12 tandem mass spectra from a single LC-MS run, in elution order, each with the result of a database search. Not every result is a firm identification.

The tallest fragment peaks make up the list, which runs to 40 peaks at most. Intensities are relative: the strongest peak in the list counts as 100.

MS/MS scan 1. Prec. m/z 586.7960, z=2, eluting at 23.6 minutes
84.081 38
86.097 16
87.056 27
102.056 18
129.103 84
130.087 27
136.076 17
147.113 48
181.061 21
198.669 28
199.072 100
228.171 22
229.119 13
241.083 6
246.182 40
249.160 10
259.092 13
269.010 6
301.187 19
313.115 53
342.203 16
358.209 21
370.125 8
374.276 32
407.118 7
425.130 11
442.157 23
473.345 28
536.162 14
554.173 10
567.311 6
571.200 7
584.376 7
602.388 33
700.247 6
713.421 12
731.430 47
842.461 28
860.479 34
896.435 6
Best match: TN[-17.0265]NEEEVKVK
Confidence in the match: 0.70
Peak labels: 147.11 = y1, 246.18 = y2, 374.28 = y3, 473.35 = y4, 602.39 = y5, 731.43 = y6, 860.48 = y7, 199.07 = b2, 313.12 = b3, 442.16 = b4, 571.20 = b5, 700.25 = b6, 129.10 = y1-H2O, 130.09 = y1-NH3, 228.17 = y2-H2O, 584.38 = y5-H2O, 713.42 = y6-H2O, 842.46 = y7-H2O, 181.06 = b2-H2O, 425.13 = b4-NH3, 554.17 = b5-NH3, 229.12 = int(EV), 241.08 = int(EE-H2O), 259.09 = int(EE), 84.08 = immonium K-NH3, 87.06 = immonium N, 102.06 = immonium E

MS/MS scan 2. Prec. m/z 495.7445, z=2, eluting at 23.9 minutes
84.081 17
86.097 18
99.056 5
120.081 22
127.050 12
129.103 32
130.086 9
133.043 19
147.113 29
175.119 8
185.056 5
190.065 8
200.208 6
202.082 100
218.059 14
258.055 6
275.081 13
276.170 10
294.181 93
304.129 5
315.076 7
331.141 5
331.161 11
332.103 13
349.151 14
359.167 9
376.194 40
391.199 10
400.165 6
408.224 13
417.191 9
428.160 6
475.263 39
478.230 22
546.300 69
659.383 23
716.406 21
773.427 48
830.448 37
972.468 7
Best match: C[+57.0215]GGGLAVGGSR
Confidence in the match: 0.99
Modifications: carbamidomethylation on C1
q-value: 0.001
Order not shown by the fragments: G8-S10
Peak labels: 175.12 = y1, 376.19 = y4, 475.26 = y5, 546.30 = y6, 659.38 = y7, 716.41 = y8, 773.43 = y9, 830.45 = y10, 218.06 = b2, 275.08 = b3, 332.10 = b4, 359.17 = y4-NH3, 133.04 = a1, 190.07 = a2, 202.08 = int(GGS), 86.10 = immonium L/I

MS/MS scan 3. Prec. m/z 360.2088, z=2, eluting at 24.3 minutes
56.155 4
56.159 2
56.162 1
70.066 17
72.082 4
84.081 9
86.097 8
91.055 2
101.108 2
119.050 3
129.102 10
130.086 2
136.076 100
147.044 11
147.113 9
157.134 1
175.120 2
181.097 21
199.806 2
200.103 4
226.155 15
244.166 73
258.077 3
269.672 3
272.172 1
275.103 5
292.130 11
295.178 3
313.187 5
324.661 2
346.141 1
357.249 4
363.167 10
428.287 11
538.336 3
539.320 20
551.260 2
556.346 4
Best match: YGAAIPK
Confidence in the match: 0.98
Modifications: none
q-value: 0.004
Order not shown by the fragments: G2-A3
Peak labels: 147.11 = y1, 244.17 = y2, 357.25 = y3, 428.29 = y4, 556.35 = y6, 292.13 = b3, 363.17 = b4, 129.10 = y1-H2O, 130.09 = y1-NH3, 226.16 = y2-H2O, 539.32 = y6-NH3, 200.10 = int(GAA), 313.19 = int(GAAI), 70.07 = immonium P, 84.08 = immonium K-NH3, 86.10 = immonium L/I, 101.11 = immonium K, 136.08 = immonium Y

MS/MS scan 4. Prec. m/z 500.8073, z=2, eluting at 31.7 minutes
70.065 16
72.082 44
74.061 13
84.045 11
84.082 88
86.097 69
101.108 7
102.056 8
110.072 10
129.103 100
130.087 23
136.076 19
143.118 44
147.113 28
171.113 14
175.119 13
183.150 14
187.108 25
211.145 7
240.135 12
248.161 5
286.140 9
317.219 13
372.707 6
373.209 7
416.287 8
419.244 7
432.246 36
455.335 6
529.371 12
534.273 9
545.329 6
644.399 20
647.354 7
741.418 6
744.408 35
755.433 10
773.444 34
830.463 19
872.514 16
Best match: KVEN[+0.9840]LVGIK
Confidence in the match: 0.99
Modifications: deamidation on N4
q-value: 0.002
Order not shown by the fragments: none
Peak labels: 147.11 = y1, 317.22 = y3, 416.29 = y4, 529.37 = y5, 644.40 = y6, 773.44 = y7, 872.51 = y8, 741.42 = b7, 129.10 = y1-H2O, 130.09 = y1-NH3, 755.43 = y7-H2O, 211.15 = b2-NH3, 419.24 = b8-NH3^2+, 101.11 = a1, 72.08 = immonium V, 84.05 = immonium E-H2O, 84.08 = immonium K-NH3, 86.10 = immonium L/I, 102.06 = immonium E

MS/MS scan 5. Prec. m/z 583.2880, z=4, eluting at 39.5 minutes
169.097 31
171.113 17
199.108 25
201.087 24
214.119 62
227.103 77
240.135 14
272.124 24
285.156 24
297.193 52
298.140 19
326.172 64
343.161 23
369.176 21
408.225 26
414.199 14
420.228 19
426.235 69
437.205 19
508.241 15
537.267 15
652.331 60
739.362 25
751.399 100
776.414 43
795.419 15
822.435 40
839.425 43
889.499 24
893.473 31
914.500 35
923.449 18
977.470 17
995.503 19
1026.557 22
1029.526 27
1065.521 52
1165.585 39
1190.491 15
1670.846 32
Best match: IGSAEHPM[+15.9949]TPEHHIAWVC[+57.0215]LK picked at isotope +1
Confidence in the match: 0.90
Modifications: oxidation on M8 and carbamidomethylation on C18
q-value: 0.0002
Order not shown by the fragments: I1-G2, S3-H12, A15-V17, C18-K20
Peak labels: 420.23 = y3, 776.41 = y6, 889.50 = y7, 1026.56 = y8, 171.11 = b2, 1670.85 = y14-CH4SO, 240.14 = b3-H2O

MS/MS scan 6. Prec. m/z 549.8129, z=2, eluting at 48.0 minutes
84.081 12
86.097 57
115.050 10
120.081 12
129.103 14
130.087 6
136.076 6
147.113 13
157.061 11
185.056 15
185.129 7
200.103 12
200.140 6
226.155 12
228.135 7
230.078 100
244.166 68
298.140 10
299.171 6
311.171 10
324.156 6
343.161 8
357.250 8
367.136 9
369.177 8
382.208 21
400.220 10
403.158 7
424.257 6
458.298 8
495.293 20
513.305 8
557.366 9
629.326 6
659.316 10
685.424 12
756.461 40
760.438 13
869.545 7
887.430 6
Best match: NN[+0.9840]IAQVTIPK
Confidence in the match: 0.65
Not ruled out: N[+0.9840]NIAQVTIPK, 0.30
Same sequence; the site is what is uncertain.
Peak labels, assuming the first: 147.11 = y1, 244.17 = y2, 357.25 = y3, 458.30 = y4, 557.37 = y5, 685.42 = y6, 756.46 = y7, 869.55 = y8, 230.08 = b2, 343.16 = b3, 129.10 = y1-H2O, 130.09 = y1-NH3, 226.16 = y2-H2O, 185.13 = int(IA), 200.10 = int(AQ), 200.14 = int(QV-CO), 228.14 = int(QV), 299.17 = int(AQV), 400.22 = int(AQVT), 84.08 = immonium K-NH3, 86.10 = immonium L/I

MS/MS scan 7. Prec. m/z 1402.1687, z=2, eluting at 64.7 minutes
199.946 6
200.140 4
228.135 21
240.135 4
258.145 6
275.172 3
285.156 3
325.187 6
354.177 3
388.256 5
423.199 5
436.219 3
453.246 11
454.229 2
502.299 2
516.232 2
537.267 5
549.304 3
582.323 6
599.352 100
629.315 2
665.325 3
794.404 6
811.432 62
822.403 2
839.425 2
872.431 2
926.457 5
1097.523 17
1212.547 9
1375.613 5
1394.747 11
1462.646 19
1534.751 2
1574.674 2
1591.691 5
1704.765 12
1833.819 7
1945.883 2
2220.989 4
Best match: INIGSVGN[+0.9840]TLELESYDGNDPDPNLQK
Confidence in the match: 0.85
Modifications: deamidation on N8
Order not shown by the fragments: I1-N2, I3-L10, G17-N18, P20-D21, Q25-K26
Peak labels: 275.17 = y2, 388.26 = y3, 502.30 = y4, 599.35 = y5, 811.43 = y7, 926.46 = y8, 1097.52 = y10, 1212.55 = y11, 1375.61 = y12, 1462.65 = y13, 1591.69 = y14, 1704.77 = y15, 1833.82 = y16, 228.14 = b2, 258.15 = y2-NH3, 582.32 = y5-NH3, 794.40 = y7-NH3, 1574.67 = y14-NH3, 839.43 = b9-H2O, 200.14 = a2, 285.16 = int(NIG), 325.19 = int(PNL), 453.25 = int(PNLQ), 537.27 = int(PDPNL), 665.33 = int(PDPNLQ)

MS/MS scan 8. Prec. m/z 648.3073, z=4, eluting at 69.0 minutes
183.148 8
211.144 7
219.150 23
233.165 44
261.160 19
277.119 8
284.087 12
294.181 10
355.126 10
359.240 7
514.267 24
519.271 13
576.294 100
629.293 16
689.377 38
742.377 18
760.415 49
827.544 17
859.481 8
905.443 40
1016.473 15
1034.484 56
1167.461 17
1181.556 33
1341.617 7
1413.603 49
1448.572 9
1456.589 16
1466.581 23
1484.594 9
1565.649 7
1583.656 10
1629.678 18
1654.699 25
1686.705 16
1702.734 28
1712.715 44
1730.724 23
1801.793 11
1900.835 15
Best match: no reliable match

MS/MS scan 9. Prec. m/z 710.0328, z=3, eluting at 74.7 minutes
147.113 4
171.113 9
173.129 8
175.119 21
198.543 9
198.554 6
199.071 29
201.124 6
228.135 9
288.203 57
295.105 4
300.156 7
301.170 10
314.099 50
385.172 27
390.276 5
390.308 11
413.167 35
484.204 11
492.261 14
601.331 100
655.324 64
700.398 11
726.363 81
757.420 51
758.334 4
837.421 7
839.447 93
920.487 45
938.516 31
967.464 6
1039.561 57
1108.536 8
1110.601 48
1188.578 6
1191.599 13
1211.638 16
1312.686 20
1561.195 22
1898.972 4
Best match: AVEYLNFVGDVYGVPTDLR picked at isotope +1
Confidence in the match: 0.99
Modifications: none
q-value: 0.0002
Order not shown by the fragments: A1-V2, Y4-F7, G9-D10, P15-D17
Peak labels: 175.12 = y1, 288.20 = y2, 601.33 = y5, 301.17 = y5^2+, 700.40 = y6, 757.42 = y7, 920.49 = y8, 1191.60 = y11, 171.11 = b2, 300.16 = b3, 837.42 = b7, 1108.54 = b10

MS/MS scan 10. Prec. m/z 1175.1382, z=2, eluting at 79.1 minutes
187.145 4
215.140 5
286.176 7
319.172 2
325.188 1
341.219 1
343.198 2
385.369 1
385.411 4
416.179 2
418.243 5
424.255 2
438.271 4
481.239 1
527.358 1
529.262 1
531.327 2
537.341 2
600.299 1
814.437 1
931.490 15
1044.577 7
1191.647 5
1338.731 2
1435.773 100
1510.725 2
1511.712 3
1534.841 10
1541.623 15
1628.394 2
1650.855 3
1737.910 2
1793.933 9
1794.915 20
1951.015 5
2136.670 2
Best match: TIALGVGSDVPFFLGNSAAIVSGR picked at isotope +1
Confidence in the match: 0.95
Modifications: none
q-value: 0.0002
Order not shown by the fragments: T1-I2, L4-V6, G7-D9, G15-A19, S22-R24
Peak labels: 319.17 = y3, 418.24 = y4, 531.33 = y5, 931.49 = y10, 1044.58 = y11, 1191.65 = y12, 1338.73 = y13, 1435.77 = y14, 1534.84 = y15, 1793.93 = y18, 215.14 = b2, 286.18 = b3, 814.44 = b9, 438.27 = b5-H2O, 537.34 = b6-H2O, 187.15 = a2, 341.22 = int(ALGV), 343.20 = int(SAAI)

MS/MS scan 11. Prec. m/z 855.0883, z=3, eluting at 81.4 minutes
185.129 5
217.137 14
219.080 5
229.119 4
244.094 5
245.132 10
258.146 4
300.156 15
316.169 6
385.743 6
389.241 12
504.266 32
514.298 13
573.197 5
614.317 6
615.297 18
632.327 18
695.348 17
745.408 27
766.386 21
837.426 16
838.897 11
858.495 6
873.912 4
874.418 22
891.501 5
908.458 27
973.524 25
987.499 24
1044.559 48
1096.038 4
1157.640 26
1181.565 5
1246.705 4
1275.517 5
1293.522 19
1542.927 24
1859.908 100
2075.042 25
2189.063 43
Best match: IMAADSNDSTTDAILADIIQN[+0.9840]LEK
Confidence in the match: 0.90
Modifications: deamidation on N21
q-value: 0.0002
Order not shown by the fragments: I1-M2, A4-A13, L22-K24
Peak labels: 389.24 = y3, 504.27 = y4, 632.33 = y5, 745.41 = y6, 858.50 = y7, 973.52 = y8, 1044.56 = y9, 1157.64 = y10, 245.13 = b2, 316.17 = b3, 1293.52 = b13, 258.15 = y2-H2O, 614.32 = y5-H2O, 615.30 = y5-NH3, 1275.52 = b13-H2O, 217.14 = a2, 185.13 = int(AI), 229.12 = int(DI), 244.09 = int(QN[+0.9840]), 300.16 = int(DAI)

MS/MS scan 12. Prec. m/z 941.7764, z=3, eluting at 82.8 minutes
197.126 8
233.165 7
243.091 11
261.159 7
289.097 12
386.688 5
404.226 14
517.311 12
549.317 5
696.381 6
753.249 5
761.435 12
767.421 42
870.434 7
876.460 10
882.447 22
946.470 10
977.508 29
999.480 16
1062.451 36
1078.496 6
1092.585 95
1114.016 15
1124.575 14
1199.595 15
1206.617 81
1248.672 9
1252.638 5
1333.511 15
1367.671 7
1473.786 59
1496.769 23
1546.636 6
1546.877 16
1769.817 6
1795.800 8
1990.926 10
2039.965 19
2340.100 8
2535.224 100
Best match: QC[+57.0215]PVIADNWEDPQGVPIDAFLFGGR, carrying a sodium ion in place of a proton (+21.982 Da) at an undetermined site
Confidence in the match: 0.40
Peak labels: 549.32 = y5, 696.38 = y6, 767.42 = y7, 882.45 = y8, 1092.59 = y10, 1248.67 = y12, 1473.79 = y14, 870.43 = y16^2+, 2039.97 = y18, 2535.22 = y23, 289.10 = b2, 977.51 = y9-H2O, 1333.51 = b11-NH3, 233.17 = int(FL-CO), 261.16 = int(FL)

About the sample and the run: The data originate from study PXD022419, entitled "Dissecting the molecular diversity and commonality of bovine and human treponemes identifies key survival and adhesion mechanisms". Recorded for this sample: organism: Treponema phagedenis; material: cell pellet. Protease for the digest: trypsin. Instrument of acquisition: Q Exactive.